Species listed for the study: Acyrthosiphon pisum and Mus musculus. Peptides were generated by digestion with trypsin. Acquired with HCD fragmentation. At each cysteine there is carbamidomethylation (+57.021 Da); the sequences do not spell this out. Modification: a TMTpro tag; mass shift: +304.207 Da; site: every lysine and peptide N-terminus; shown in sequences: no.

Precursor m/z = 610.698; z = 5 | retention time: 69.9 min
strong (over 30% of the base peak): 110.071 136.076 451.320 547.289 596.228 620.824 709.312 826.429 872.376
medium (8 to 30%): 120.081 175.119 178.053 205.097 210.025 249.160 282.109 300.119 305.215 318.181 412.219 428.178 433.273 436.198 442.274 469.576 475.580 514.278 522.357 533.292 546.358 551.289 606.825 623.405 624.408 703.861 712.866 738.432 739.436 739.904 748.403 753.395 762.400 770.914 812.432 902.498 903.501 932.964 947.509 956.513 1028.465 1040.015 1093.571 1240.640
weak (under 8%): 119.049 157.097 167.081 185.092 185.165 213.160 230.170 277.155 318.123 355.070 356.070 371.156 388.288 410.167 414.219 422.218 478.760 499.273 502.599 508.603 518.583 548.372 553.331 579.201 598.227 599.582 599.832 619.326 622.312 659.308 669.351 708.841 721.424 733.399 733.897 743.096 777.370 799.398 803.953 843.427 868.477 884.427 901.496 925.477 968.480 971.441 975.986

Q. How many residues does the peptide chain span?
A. The peptide is 24 residues long.

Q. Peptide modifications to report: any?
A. No modifications to list.

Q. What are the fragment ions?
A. y1 +R = 175.119; y3 +TC = 436.198; y4 +C = 596.228; y5 +I = 709.312; y6 +Y = 872.376; y7 +V = 971.441; y8 +G = 1028.465; b1 +H = 442.274; b5 = 843.427; b5++ = 422.218; b6 +L = 956.513; b6++ = 478.760; b7 +H = 1093.571; b7++ = 547.289; b8 +F = 1240.640; b8++ = 620.824; b8+++ = 414.219; b9++ +P = 669.351; b10++ +S = 712.866; b10+++ = 475.580; b11++ +V = 762.400; b11+++ = 508.603; b12++ +Q = 826.429; b12+++ = 551.289; b15++ +PSD = 975.986; b17++ +AG = 1040.015; y2-NH3 = 318.123; y4-NH3 = 579.201; y6-NH3++ = 428.178; b2-NH3++ = 277.155; b10-H2O++ = 703.861; b11-H2O++ = 753.395; internal GV = 157.097; internal PS-H2O = 167.081; internal PS = 185.092; internal PSD-H2O = 282.109; internal PSD = 300.119; internal PSDA = 371.156; internal PSVQ = 412.219; imm H = 110.071; imm F = 120.081; imm Y = 136.076; intact tag = 305.215

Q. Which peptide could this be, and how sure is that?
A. {"HQGSELHFPSVQPSDAGVYICTCR": "very strong, 99%"}

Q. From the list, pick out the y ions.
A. y1, y3, y4, y5, y6, y7 and y8.

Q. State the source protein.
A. Basement membrane-specific heparan sulfate proteoglycan core protein (Hspg2, Q05793, Mus musculus), residues 1725 to 1748.

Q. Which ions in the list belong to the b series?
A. b1, b5, b6, b7, b8, b9, b10, b11, b12, b15 and b17.